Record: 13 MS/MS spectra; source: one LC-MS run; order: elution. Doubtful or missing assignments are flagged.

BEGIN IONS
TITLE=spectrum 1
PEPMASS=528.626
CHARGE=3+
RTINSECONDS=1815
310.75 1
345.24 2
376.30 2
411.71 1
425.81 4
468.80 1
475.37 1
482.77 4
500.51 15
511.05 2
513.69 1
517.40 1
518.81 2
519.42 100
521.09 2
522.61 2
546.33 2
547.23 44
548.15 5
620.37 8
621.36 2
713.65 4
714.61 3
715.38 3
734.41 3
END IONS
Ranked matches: {"(+229.16)-DSDFRNPFK(+229.16)": "very high, 99%"}
Elemental formula: C66[13C]8H112N16[15N]2O20
Protein: Coiled-coil domain-containing protein 134 (Ccdc134, Q8C7V8)
Fragment assignments:
  734.41 y4
  519.42 y6(2+)
  547.23 b3
  425.81 b5(2+)
  482.77 b6(2+)
  548.15 b3 iso1

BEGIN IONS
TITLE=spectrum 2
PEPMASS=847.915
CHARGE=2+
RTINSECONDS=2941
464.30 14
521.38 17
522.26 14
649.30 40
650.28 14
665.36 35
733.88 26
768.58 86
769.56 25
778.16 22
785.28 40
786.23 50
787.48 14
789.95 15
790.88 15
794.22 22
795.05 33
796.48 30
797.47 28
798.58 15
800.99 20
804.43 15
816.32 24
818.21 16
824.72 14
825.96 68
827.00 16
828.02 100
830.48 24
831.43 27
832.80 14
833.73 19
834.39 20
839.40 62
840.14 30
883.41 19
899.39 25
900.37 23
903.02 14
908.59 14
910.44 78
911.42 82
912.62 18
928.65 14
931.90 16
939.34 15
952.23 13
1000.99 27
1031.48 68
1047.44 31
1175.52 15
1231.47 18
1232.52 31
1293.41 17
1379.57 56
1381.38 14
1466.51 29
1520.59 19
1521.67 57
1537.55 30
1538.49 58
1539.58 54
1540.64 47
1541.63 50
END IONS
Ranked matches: {"(+229.16)-SFGQFNPGC(+125.05)VER": "very high, 99%"}
Elemental formula: C72[13C]4H112N19[15N]O22S
Protein: RNA-binding protein 47 (Rbm47, Q91WT8)
Fragment assignments:
  785.28 y6
  899.39 y7
  1231.47 y10
  464.30 b2
  521.38 b3
  649.30 b4
  796.48 b5
  910.44 b6
  1520.59 b11
  650.28 b4 iso1

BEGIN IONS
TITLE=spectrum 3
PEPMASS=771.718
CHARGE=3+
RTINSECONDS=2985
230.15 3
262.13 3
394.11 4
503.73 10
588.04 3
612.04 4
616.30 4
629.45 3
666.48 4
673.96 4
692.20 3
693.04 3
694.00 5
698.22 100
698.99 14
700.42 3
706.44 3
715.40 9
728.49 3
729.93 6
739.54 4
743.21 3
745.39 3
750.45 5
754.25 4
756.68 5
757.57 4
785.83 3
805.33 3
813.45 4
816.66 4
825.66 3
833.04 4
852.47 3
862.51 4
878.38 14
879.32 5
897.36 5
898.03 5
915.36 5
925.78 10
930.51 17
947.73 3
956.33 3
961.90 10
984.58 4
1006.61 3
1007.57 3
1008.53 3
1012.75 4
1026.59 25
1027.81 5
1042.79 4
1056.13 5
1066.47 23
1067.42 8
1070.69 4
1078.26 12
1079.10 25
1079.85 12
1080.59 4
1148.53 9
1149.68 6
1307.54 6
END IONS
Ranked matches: {"(+229.16)-AC(+125.05)SVFQMADK(+229.16)EEESR": "high, 90%"}
Elemental formula: C92[13C]8H159N23[15N]2O33S2
Protein: Antiviral innate immune response receptor RIG-I (Rigi, Q6Q899)
Fragment assignments:
  262.13 y2
  1006.61 y6
  503.73 y6(2+)
  616.30 b3
  715.40 b4
  862.51 b5
  1307.54 b9
  833.04 b10(2+)
  961.90 b12(2+)
  1026.59 b13(2+)

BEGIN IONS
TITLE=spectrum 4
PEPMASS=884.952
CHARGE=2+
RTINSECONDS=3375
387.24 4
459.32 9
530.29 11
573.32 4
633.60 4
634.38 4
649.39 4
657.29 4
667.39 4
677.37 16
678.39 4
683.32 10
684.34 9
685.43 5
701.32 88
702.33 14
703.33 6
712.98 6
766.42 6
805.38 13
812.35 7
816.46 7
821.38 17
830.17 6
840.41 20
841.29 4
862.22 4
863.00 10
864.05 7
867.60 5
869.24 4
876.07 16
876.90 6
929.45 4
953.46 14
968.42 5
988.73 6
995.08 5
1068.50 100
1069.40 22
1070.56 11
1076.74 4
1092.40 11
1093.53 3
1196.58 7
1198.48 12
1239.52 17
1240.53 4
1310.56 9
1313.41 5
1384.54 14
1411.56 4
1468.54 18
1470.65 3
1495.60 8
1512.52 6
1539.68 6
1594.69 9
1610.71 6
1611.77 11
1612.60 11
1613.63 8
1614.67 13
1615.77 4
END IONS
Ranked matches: {"(+229.16)-AGTAFYIDQC(+125.05)AVR": "very high, 99%"}
Elemental formula: C76[13C]4H122N19[15N]O23S
Protein: von Willebrand factor A domain-containing protein 8 (Vwa8, Q8CC88)
Fragment assignments:
  573.32 y4
  701.32 y5
  816.46 y6
  929.45 y7
  1092.40 y8
  1239.52 y9
  1310.56 y10
  1411.56 y11
  1468.54 y12
  459.32 b3
  530.29 b4
  677.37 b5
  840.41 b6
  953.46 b7
  1068.50 b8
  1196.58 b9
  1495.60 b11
  1594.69 b12
  683.32 y5-H2O
  649.39 a5
  812.35 a6
  876.07 parent-H2O(2+)
  678.39 b5 iso1
  702.33 y5 iso1
  841.29 b6 iso1
  1069.40 b8 iso1
  1093.53 y8 iso1
  1240.53 y9 iso1

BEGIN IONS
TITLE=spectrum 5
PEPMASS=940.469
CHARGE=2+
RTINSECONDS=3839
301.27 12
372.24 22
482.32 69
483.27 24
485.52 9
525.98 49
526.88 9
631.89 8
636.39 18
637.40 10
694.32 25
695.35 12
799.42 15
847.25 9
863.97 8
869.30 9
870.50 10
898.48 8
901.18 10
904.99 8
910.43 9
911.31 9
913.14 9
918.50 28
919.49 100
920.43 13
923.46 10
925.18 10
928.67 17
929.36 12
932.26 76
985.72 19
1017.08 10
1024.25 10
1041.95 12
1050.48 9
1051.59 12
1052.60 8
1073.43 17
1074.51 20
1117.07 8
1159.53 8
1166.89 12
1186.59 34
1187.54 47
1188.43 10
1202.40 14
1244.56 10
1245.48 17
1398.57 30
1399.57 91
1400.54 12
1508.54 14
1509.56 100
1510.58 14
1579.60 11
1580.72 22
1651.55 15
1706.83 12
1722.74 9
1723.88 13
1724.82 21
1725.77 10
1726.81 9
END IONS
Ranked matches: {"(+229.16)-AAPC(+125.05)TFQIPDGSYR": "high, 90%"}
Elemental formula: C81[13C]4H127N20[15N]O25S
Protein: Synaptopodin (Synpo, Q8CC35)
Fragment assignments:
  482.32 y4
  694.32 y6
  1508.54 y12
  1579.60 y13
  301.27 b1
  372.24 b2
  1073.43 b7
  1186.59 b8
  1398.57 b10
  918.50 y8-NH3
  932.26 parent-NH3(2+)
  483.27 y4 iso1
  695.35 y6 iso1

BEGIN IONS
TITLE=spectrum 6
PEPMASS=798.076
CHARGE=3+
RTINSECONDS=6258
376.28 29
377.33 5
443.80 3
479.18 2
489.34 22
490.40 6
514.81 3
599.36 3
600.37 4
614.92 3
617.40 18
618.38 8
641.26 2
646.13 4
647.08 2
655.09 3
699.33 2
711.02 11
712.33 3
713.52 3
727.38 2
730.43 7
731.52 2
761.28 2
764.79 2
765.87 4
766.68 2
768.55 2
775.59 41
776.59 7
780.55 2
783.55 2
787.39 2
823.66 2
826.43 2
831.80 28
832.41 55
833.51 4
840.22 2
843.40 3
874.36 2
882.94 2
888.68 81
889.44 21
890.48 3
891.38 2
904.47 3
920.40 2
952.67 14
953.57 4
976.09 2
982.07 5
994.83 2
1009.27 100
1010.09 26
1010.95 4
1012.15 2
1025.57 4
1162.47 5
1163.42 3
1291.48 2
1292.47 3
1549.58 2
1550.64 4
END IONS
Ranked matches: {"(+229.16)-VDMTC(+125.05)EEEEELLQLK(+229.16)": "high, 90%"}
Elemental formula: C97[13C]8H172N20[15N]2O36S2
Protein: Peptidyl-prolyl cis-trans isomerase FKBP8 (Fkbp8, O35465)
Fragment assignments:
  376.28 y1
  489.34 y2
  617.40 y3
  730.43 y4
  904.47 b5
  1162.47 b7
  1291.48 b8
  711.02 b9(2+)
  1549.58 b10
  775.59 b10(2+)
  831.80 b11(2+)
  888.68 b12(2+)
  952.67 b13(2+)
  1009.27 b14(2+)
  599.36 y3-H2O
  600.37 y3-NH3
  713.52 y4-NH3
  377.33 y1 iso1
  490.40 y2 iso1
  618.38 y3 iso1
  731.52 y4 iso1
  1163.42 b7 iso1

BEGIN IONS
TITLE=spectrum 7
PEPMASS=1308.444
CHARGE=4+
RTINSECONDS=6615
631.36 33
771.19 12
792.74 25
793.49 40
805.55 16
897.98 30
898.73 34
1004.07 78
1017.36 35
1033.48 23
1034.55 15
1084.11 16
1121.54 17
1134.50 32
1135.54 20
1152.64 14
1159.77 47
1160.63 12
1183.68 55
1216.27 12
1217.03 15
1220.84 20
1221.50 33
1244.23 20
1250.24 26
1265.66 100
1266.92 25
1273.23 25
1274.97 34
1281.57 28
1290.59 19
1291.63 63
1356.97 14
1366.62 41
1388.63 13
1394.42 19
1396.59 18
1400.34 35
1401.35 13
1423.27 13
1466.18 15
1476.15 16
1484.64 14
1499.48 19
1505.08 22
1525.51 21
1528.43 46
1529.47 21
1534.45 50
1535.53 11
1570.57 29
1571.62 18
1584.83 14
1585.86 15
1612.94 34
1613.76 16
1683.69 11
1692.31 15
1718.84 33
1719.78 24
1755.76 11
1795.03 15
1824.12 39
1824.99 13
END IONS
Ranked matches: {"(+229.16)-LLEK(+229.16)NEGITQPLPDSPK(+229.16)PMGTDQAIDALSSDFTC(+125.05)SSPTGK(+229.16)": "high, 90%"}
Elemental formula: C217[13C]16H377N51[15N]4O75S2
Protein: Calpastatin (Cast, P51125)
Fragment assignments:
  631.36 y4
  805.55 y6
  1033.48 y7
  1134.50 y8
  1281.57 y9
  1396.59 y10
  1570.57 y12
  1683.69 y13
  1612.94 y26(2+)
  1718.84 y28(2+)
  1824.12 y30(2+)
  1584.83 b10
  1795.03 b12
  897.98 b12(2+)
  1004.07 b14(2+)
  1274.97 b17(2+)
  1525.51 b22(2+)
  1017.36 b22(3+)
  1121.54 b25(3+)
  1159.77 b26(3+)
  1250.24 b29(3+)
  1366.62 b32(3+)
  1400.34 b33(3+)
  1476.15 b34(3+)
  1534.45 b36(3+)
  1034.55 y7 iso1
  1135.54 y8 iso1
  1571.62 y12 iso1
  1585.86 b10 iso1

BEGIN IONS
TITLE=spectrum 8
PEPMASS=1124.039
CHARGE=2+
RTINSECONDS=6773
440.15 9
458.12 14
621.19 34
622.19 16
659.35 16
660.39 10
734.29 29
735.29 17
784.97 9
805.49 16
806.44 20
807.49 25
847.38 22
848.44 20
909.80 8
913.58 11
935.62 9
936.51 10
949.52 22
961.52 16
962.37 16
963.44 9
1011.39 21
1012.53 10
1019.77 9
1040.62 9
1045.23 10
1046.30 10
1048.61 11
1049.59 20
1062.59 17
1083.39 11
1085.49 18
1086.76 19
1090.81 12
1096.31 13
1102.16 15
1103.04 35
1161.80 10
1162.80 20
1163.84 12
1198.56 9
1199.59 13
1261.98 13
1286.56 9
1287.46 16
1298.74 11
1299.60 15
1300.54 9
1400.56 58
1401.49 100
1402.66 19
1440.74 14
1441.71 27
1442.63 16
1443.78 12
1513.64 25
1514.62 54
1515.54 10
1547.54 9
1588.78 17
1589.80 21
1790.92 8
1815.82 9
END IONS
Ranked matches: {"(+42.01)-ADTQYILPNDIGVSSLDC(+125.05)R": "high, 90%"}
Elemental formula: C96H151N25O35S
Fragment assignments:
  961.52 y8
  1400.56 y12
  1513.64 y13
  458.12 b4
  621.19 b5
  734.29 b6
  847.38 b7
  1286.56 b11
  440.15 b4-H2O
  1588.78 a15
  622.19 b5 iso1
  735.29 b6 iso1

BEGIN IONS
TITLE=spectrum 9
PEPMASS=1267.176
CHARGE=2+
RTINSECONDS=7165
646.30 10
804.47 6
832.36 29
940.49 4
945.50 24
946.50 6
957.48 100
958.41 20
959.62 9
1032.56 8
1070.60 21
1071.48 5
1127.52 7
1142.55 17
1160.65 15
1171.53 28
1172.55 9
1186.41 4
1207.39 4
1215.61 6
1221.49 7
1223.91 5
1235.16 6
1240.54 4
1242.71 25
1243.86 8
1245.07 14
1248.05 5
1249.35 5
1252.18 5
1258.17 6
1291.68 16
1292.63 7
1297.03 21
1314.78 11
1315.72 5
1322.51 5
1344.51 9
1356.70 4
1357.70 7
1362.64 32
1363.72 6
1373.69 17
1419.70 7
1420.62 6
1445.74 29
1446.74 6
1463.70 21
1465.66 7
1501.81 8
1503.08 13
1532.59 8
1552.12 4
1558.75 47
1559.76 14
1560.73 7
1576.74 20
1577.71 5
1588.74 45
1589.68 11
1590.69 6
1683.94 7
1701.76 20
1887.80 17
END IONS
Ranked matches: {"(+229.16)-TVSEWISQMATLPQASNLATR": "high, 90%"}
Elemental formula: C107[13C]4H182N29[15N]O35S
Protein: E3 ubiquitin-protein ligase HUWE1 (Huwe1, Q7TMY8)
Fragment assignments:
  957.48 y9
  1070.60 y10
  1171.53 y11
  1242.71 y12
  1373.69 y13
  1501.81 y14
  1588.74 y15
  1701.76 y16
  1887.80 y17
  646.30 b4
  832.36 b5
  945.50 b6
  1032.56 b7
  1160.65 b8
  1291.68 b9
  1362.64 b10
  1463.70 b11
  1576.74 b12
  940.49 y9-NH3
  1356.70 y13-NH3
  1683.94 y16-H2O
  1142.55 b8-H2O
  1445.74 b11-H2O
  1558.75 b12-H2O
  804.47 a5
  1258.17 parent-H2O(2+)
  946.50 b6 iso1
  958.41 y9 iso1
  1071.48 y10 iso1
  1172.55 y11 iso1
  1243.86 y12 iso1
  1292.63 b9 iso1
  1363.72 b10 iso1
  1577.71 b12 iso1
  1589.68 y15 iso1

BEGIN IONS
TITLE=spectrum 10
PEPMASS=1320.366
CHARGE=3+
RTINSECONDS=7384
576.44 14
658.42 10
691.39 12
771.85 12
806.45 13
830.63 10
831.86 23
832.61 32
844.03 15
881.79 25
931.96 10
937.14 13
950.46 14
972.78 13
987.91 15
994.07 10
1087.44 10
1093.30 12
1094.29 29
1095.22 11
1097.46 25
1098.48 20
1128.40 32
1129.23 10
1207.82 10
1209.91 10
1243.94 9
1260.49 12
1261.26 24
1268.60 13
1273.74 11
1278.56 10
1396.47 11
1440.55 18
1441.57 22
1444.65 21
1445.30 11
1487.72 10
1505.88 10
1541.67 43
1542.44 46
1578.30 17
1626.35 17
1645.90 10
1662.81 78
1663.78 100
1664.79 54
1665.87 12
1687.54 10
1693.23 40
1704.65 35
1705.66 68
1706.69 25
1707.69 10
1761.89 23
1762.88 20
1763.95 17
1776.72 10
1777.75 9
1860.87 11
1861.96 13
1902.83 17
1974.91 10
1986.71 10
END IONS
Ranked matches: {"(+229.16)-INSNYEFC(+125.05)DTYPAIIVVPTSVK(+229.16)DDDLSK(+229.16)": "very high, 99%"}
Elemental formula: C170[13C]12H283N36[15N]3O56S
Protein: Phosphatidylinositol-3-phosphate phosphatase MTMR1 (Mtmr1, Q9Z2C4)
Fragment assignments:
  576.44 y3
  691.39 y4
  806.45 y5
  1278.56 y7
  1662.81 y11
  831.86 y11(2+)
  1761.89 y12
  1860.87 y13
  987.91 y14(2+)
  1128.40 y17(2+)
  1209.91 y18(2+)
  1260.49 y19(2+)
  658.42 b4
  950.46 b6
  1097.46 b7
  1440.55 b9
  1541.67 b10
  1704.65 b11
  1645.90 y11-NH3
  1687.54 b11-NH3
  1098.48 b7 iso1
  1762.88 y12 iso1
  1861.96 y13 iso1

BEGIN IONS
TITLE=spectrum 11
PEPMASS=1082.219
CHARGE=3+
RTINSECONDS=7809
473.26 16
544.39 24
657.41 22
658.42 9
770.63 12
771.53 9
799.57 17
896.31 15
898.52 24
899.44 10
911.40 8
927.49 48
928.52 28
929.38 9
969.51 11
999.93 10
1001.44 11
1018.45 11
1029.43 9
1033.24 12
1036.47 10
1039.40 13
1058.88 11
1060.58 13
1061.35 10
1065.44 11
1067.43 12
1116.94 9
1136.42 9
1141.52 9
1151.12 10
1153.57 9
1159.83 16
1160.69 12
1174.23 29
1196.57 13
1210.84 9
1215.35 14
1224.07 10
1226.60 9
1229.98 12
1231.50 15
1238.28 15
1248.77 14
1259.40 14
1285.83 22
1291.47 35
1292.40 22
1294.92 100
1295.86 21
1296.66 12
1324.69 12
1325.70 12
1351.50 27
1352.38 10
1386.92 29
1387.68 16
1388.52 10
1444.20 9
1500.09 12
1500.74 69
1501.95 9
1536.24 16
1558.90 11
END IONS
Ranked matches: {"(+229.16)-LLTLEQPQGDSM(+15.99)MTC(+125.05)EQAQLLANLAR": "low, 45%", "(+229.16)-LLTLEQPQGDSMM(+15.99)TC(+125.05)EQAQLLANLAR": "low, 45%"}
Protein: Catechol O-methyltransferase domain-containing protein 1 (Comtd1, Q8BIG7)
Fragment assignments, assuming the first:
  473.26 y4
  544.39 y5
  657.41 y6
  898.52 y8
  969.51 y9
  1226.60 y11
  1018.45 y17(2+)
  1159.83 y20(2+)
  799.57 b5
  927.49 b6
  1324.69 b10
  1558.90 b12
  1174.23 b18(2+)
  1238.28 b19(2+)
  1294.92 b20(2+)
  1351.50 b21(2+)
  1386.92 b22(2+)
  1536.24 b25(2+)
  1065.44 b16-H2O(2+)
  1285.83 b20-H2O(2+)
  658.42 y6 iso1
  899.44 y8 iso1
  928.52 b6 iso1
  1325.70 b10 iso1

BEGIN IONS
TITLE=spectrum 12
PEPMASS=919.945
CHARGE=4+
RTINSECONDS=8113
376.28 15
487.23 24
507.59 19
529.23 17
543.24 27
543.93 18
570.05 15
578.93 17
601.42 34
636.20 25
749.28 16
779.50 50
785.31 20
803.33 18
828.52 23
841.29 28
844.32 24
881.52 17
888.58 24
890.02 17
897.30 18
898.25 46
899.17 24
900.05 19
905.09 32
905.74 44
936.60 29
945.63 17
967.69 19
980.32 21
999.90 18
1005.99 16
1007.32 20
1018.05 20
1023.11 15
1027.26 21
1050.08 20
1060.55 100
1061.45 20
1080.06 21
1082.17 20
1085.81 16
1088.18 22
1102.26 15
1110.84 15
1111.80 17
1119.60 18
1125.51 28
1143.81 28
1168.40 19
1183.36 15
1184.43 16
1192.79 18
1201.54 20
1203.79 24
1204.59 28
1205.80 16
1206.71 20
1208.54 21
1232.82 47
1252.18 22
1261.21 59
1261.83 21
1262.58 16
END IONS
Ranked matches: {"(+229.16)-VAQTQAGEAAGGWTGQESLSDSDPEMWELLQR": "high, 90%"}
Elemental formula: C154[13C]4H243N42[15N]O56S
Protein: Serine hydroxymethyltransferase, mitochondrial (Shmt2, Q9CZN7)
Fragment assignments:
  529.23 y4
  844.32 y6
  1201.54 y9
  1060.55 y18(2+)
  1232.82 y21(2+)
  1261.21 y22(2+)
  828.52 b6
  779.50 b14(2+)
  936.60 b17(2+)
  980.32 b18(2+)
  1080.06 b20(2+)
  601.42 y9(2+) or a4

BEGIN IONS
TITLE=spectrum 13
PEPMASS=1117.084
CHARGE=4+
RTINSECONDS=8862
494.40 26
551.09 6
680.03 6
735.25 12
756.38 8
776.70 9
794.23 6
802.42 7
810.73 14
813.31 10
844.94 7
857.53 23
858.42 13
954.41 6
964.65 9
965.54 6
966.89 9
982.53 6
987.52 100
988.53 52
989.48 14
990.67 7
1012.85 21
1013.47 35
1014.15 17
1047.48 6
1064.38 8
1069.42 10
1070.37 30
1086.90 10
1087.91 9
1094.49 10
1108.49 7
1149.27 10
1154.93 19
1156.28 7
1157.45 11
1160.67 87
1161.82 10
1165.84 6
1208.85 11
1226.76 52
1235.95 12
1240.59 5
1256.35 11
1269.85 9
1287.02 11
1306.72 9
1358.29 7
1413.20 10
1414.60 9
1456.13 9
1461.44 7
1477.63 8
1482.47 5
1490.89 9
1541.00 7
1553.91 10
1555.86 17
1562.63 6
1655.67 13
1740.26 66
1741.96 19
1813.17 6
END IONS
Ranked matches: {"(+229.16)-QSLGELPGTVESLQEQVLSLLSQDQAQAEGLPPQDFLDR": "low, 60%"}
Fragment assignments:
  987.52 y8
  494.40 y8(2+)
  551.09 y9(2+)
  1157.45 y10
  964.65 y17(2+)
  1064.38 y19(2+)
  857.53 b6
  954.41 b7
  1541.00 b13
  1013.47 b17(2+)
  1269.85 b22(2+)
  1490.89 b26(2+)
  1740.26 b31(2+)
  1094.49 b9-H2O
  1160.67 b20-H2O(2+)
  858.42 b6 iso1
  988.53 y8 iso1

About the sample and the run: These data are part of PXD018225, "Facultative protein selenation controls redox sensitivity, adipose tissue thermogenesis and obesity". The sample comes from Mus musculus. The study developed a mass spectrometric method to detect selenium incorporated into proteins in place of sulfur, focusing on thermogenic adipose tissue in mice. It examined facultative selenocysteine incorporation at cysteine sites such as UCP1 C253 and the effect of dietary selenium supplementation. Proteolysis was carried out with trypsin. The instrument in this experiment was LTQ Orbitrap Velos; ions were fragmented by CID. Fragment m/z values are accurate only to about 0.5.